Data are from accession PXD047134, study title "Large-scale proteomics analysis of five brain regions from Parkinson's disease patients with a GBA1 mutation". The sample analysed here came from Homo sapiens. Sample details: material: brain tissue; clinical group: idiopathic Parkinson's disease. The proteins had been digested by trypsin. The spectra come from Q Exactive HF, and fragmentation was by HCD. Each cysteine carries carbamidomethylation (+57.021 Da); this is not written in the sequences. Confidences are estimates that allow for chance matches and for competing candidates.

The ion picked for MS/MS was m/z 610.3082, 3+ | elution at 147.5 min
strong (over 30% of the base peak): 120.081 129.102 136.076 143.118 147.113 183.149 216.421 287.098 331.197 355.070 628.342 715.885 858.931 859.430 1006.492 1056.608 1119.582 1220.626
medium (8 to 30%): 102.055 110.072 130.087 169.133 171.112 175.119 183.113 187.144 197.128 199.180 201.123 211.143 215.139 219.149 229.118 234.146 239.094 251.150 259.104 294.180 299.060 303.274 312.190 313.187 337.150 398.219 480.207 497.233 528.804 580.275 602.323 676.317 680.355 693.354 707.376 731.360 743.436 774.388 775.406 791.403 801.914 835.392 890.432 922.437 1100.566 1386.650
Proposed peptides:
  [-17.0265]-QGLPATSDIKDVDSLMR | 90%
Modified residues: cyclisation to pyroglutamate on the N-terminus
Formula: C77H129N21O28S
Calculated mass: 1827.9037 Da
Error: -0.5 ppm
Share of listed intensity explained: 7%
Bond coverage: 4 of 16
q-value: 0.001
From protein: Phospholipid-transporting ATPase IA (ATP8A1, Q9Y2Q0)
Position in protein: 198-214
Protein's organism: Homo sapiens
Neutral mass: 1827.903 Da
Order taken from the database: G2-L3, P4-K10, D11-M16
What each peak is: y1 (175.12), y14(2+) (774.39), y7 (835.39), y16(2+) (859.43)